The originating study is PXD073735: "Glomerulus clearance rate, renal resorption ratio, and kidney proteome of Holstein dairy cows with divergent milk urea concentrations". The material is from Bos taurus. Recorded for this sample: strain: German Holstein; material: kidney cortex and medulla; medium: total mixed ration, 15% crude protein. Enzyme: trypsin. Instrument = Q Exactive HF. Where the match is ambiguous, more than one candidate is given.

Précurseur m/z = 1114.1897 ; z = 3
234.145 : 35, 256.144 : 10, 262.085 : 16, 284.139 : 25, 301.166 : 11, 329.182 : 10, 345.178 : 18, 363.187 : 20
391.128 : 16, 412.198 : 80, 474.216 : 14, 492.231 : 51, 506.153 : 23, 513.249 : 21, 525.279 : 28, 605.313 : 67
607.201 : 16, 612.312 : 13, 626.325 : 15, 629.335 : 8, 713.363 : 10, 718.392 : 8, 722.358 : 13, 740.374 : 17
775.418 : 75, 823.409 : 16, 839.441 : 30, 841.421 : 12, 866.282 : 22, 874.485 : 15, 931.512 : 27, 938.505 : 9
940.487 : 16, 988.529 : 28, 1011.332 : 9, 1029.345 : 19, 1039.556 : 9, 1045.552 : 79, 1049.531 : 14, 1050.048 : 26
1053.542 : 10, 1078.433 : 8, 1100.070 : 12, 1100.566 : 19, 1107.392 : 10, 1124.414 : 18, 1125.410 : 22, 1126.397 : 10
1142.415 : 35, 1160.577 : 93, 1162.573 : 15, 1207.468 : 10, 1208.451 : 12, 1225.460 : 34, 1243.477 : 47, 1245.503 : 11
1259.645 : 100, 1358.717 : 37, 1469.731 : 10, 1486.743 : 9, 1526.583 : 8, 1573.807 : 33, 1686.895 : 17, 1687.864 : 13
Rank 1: M[Oxidation]NEDTGSDYITPWQLSQVVDGGGVGIIEESK (99%)
Formula: C143H222N36O54S; Monoisotopic mass: 3339.5453 Da; Precursor error: +0.6 ppm; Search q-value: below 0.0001; Measured neutral mass: 3339.547 Da; Stretches of unproven order: M1-N2, G6-D8, P12-Q14, S16-Q17, S30-K31
Labelled peaks:
234.145 → y2
256.144 → internal PW-CO
262.085 → b2
284.139 → internal PW
329.182 → internal QLS
345.178 → y3-H2O
363.187 → y3
391.128 → b3
412.198 → internal PWQ
474.216 → y4-H2O
492.231 → y4
506.153 → b4
525.279 → internal PWQL
605.313 → y5
607.201 → b5
612.312 → internal PWQLS
718.392 → y6
740.374 → internal PWQLSQ
775.418 → y7
866.282 → b8
874.485 → y8
931.512 → y9
988.529 → y10
1011.332 → b9-H2O
1029.345 → b9
1045.552 → y11
1078.433 → b10-CH4SO
1100.070 → y21 2+
1100.566 → y21 2+ 13C
1124.414 → b10-H2O
1125.410 → b10-NH3
1160.577 → y12
1225.460 → b11-H2O
1243.477 → b11
1259.645 → y13
1358.717 → y14
1469.731 → y15-NH3
1573.807 → y16
1686.895 → y17